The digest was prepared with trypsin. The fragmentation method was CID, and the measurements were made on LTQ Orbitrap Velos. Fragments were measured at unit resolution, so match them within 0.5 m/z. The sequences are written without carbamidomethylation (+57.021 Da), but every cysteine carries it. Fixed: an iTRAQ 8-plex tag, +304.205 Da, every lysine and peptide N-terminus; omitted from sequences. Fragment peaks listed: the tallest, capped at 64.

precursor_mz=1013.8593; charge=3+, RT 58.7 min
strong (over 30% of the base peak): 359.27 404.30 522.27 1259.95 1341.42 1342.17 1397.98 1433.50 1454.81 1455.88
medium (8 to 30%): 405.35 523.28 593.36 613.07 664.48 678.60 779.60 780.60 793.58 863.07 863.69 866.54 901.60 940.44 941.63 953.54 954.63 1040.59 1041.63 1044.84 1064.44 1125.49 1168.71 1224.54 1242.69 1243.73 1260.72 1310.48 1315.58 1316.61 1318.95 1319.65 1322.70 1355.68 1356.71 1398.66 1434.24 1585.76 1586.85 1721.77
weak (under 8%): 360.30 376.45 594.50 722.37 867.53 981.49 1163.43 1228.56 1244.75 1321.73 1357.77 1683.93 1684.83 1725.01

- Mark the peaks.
  359.27 y(3) | 360.30 y(3) isotope | 404.30 b(1) | 405.35 b(1) isotope | 522.27 y(4) | 523.28 y(4) isotope | 593.36 y(5) | 594.50 y(5) isotope | 664.48 y(6) | 678.60 b(10) 2+ | 793.58 y(15) 2+ | 863.07 b(14) 2+ | 866.54 y(8) | 867.53 y(8) isotope | 940.44 y(18)-NH3 2+ or y(18)-H2O 2+ | 941.63 b(6) | 953.54 y(9) | 954.63 y(9) isotope | 1040.59 y(10) | 1041.63 y(10) isotope | 1168.71 y(11) | 1224.54 b(21) 2+ or b(9)-H2O | 1242.69 b(9) | 1243.73 b(9) isotope | 1259.95 b(22) 2+ | 1315.58 y(12) | 1316.61 y(12) isotope | 1318.95 y(25) 2+ | 1341.42 b(23) 2+ | 1355.68 b(10) | 1356.71 b(10) isotope | 1397.98 b(24) 2+ | 1433.50 b(25) 2+ | 1454.81 b(11) | 1455.88 b(11) isotope | 1585.76 y(15) | 1586.85 y(15) isotope | 1684.83 y(16) | 1725.01 b(14)

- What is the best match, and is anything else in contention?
  VPPETIDSVIVGNVM(ox)QSSSDAAYLAR
Estimated probability: 0.99

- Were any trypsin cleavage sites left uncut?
  The peptide contains none.

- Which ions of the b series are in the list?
  b1, b6, b9, b10, b11, b14, b22, b23, b24 and b25.

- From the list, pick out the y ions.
  y3, y4, y5, y6, y8, y9, y10, y11, y12, y15, y16 and y25.